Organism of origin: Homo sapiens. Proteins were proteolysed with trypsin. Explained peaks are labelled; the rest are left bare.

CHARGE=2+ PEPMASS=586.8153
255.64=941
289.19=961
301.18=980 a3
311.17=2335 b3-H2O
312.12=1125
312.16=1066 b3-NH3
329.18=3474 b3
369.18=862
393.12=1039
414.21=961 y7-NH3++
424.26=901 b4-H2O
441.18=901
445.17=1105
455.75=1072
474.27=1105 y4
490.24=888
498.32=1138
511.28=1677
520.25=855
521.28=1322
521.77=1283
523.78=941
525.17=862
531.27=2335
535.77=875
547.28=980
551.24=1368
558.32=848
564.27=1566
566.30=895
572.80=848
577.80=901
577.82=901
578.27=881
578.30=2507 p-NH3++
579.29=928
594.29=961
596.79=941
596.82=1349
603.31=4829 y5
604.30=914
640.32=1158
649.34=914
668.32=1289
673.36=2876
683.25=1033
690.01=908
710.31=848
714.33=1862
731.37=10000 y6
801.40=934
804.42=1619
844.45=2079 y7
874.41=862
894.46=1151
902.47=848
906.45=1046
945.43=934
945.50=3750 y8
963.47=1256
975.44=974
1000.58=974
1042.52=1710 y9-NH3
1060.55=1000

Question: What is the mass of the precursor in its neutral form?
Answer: 1171.616 Da [(m/z − 1.00728) × 2].

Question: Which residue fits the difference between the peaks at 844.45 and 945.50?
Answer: A difference of 101.05 is observed; it matches threonine (T), residue mass 101.05.

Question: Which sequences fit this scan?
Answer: {"LNTLQENVNK": "99%"}

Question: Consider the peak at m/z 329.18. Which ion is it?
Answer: You are looking at b3 at m/z 329.18, which corresponds to the first 3 residues (LNT), charge 1+.

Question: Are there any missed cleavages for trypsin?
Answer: There are none.